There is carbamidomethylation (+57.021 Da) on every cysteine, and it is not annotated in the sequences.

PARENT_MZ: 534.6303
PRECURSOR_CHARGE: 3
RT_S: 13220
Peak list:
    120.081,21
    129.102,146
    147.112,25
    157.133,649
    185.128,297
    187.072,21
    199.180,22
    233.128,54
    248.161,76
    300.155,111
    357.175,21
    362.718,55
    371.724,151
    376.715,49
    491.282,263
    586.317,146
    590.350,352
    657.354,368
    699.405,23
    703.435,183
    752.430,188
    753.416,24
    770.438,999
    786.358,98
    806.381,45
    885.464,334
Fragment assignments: 147.112 is y1 +K, 248.161 is y2 +T, 491.282 is y5 +GSV, 590.350 is y6 +V, 703.435 is y7 +L, 786.358 is b8, 129.102 is y1-H2O
Proposed peptides:
1. QGASALEELLVGSVTK | 90%
Calculated monoisotopic mass: 1600.8672 Da
Error: +1.2 ppm
Backbone bonds with an ion: 6 of 15
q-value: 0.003
Protein: Universal stress protein family (PP_2648, Q88JK1)
Taxon: Pseudomonas putida
Precursor neutral mass: 1600.869 Da
Stretches of unproven order: Q1-E8, G12-V14

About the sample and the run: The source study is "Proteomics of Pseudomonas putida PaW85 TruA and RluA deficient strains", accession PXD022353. The biological material was derived from Pseudomonas putida KT2440. Sample details: strain: PaW85 (KT2440 isogenic); material: whole cells; genotype: wild type; medium: M9 glucose + casamino acids; time: mid-log phase. The protein sample was treated with trypsin for digestion. Instrument = LTQ Orbitrap XL.